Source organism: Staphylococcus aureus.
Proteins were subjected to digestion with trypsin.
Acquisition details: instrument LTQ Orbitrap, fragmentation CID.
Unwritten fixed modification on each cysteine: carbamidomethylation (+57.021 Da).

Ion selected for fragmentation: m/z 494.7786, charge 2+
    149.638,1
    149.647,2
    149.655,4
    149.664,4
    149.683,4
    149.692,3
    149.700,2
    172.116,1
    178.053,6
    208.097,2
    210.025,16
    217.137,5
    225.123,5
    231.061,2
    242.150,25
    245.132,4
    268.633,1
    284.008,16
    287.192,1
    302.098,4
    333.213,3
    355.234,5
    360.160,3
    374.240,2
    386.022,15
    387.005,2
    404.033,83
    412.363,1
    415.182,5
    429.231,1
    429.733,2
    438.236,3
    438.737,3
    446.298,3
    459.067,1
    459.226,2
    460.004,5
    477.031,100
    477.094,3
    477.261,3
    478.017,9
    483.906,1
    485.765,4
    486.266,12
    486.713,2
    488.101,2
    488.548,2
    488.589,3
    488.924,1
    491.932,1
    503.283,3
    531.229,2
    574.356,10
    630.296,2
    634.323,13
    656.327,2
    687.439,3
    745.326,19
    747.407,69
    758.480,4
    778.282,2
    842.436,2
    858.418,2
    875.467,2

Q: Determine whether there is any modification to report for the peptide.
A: Nope.

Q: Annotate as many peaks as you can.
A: [(374.240, "y(3)"), (503.283, "y(4)"), (634.323, "y(5)"), (747.407, "y(6)"), (875.467, "y(7)"), (438.236, "y(7)++"), (242.150, "b(2)"), (355.234, "b(3)"), (842.436, "b(7)"), (429.231, "y(7)-H2O++"), (225.123, "b(2)-NH3"), (438.737, "y(7)++ isotope")]

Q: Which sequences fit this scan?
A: IQLMENIK
Est. probability: 99%
Could also be: none found

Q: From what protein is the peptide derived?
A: Pyruvate carboxylase (pycA, A0A0H3JRU9), residues 263 to 270.

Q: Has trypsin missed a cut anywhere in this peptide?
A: No missed cleavages.

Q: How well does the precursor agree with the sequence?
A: The calculated m/z is 494.7784, so the error is +0.3 ppm.

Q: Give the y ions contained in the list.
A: y3, y4, y5, y6 and y7.